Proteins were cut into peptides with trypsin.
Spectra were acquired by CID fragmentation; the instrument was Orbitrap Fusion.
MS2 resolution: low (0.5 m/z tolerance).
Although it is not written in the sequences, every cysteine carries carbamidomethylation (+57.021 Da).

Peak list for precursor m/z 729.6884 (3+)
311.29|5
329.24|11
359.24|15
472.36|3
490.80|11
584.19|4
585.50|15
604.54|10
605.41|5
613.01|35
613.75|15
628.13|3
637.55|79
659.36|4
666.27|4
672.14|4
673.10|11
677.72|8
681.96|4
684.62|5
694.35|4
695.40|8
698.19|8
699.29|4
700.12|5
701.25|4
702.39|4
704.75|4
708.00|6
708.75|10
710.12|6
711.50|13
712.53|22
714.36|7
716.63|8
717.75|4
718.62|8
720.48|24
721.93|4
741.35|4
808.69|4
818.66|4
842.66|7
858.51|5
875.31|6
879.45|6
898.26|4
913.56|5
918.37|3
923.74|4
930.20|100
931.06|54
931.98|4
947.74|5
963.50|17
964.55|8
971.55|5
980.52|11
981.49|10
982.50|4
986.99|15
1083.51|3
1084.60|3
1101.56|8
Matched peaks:
* 711.50 = y5
* 980.52 = y8 +PGD
* 490.80 = y8(2+)
* 613.01 = y10(2+) +PM[Oxidation]
* 930.20 = y16(2+)
* 329.24 = b3 +NTI
* 963.50 = b9
* 604.54 = b11(2+) +PM[Oxidation]
* 311.29 = b3-H2O
* 964.55 = b9 isotope
Hits: {"NTIPVTHEAPM[Oxidation]PGDLFM[Oxidation]ER": "probable"}
Modified residues: oxidation on M11 and oxidation on M17 | Chemical formula: C94H147N25O31S2 | Theoretical neutral mass: 2186.0136 Da | Backbone bonds with an ion: 4 of 18 | Precursor neutral mass: 2186.043 Da | Stretches of unproven order: N1-I3, P4-A9, P10-M11, P12-D14, L15-R19